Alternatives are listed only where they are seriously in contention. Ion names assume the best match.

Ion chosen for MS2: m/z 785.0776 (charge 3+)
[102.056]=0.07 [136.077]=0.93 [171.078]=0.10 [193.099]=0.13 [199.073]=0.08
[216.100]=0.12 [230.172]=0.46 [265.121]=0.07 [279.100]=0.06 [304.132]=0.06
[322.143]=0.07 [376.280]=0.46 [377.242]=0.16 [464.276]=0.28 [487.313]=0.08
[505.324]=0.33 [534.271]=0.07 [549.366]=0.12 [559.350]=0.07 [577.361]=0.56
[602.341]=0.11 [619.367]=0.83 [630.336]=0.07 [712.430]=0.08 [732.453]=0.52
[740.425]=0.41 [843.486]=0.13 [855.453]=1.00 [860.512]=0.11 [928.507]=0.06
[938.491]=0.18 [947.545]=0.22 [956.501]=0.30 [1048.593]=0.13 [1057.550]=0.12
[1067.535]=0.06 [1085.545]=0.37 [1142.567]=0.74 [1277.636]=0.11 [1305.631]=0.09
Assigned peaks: 376.28 y1 +K(tmt), 505.32 y2 +E, 619.37 y3 +N, 732.45 y4 +L, 860.51 y5 +Q, 947.55 y6 +S, 1048.59 y7 +T, 377.24 b1 +(tmt)-F, 464.28 b2 +S, 577.36 b3 +L, 740.43 b4 +Y, 855.45 b5 +D, 956.50 b6 +T, 1085.55 b7 +E, 1142.57 b8 +G, 1305.63 b9 +Y, 487.31 y2-H2O, 602.34 y3-NH3, 843.49 y5-NH3, 559.35 b3-H2O, 938.49 b6-H2O, 1067.54 b7-H2O, 549.37 a3, 712.43 a4, 928.51 a6, 1057.55 a7, 1277.64 a9, 216.10 internal SQ, 265.12 internal YT, 279.10 internal YD, 304.13 internal GYT-H2O, 322.14 internal GYT, 102.06 E immonium, 136.08 Y immonium, 230.17 cleaved tag
First choice: (tmt)-FSLYDTEGYTSQLNEK(tmt)
Reliability: 0.99
Modifications: a TMT 6/10/11-plex tag on the N-terminus and a TMT 6/10/11-plex tag on K16; Cleavages seen: 15 of 15; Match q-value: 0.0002; Source protein: Nitrite and sulphite reductase 4Fe-4S region (Dhaf_0868, B8FX45); Position in protein: 228-243

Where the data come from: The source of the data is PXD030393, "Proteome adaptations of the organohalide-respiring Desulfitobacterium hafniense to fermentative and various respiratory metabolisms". The sample analysed here came from Desulfitobacterium hafniense DCB-2. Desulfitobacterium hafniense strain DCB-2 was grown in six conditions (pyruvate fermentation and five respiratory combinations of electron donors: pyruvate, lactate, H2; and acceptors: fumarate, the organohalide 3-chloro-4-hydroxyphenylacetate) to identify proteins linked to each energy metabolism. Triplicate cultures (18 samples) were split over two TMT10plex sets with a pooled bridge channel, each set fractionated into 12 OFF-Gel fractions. Digestion enzyme: trypsin. Instrument and fragmentation method: Orbitrap Fusion Lumos, HCD.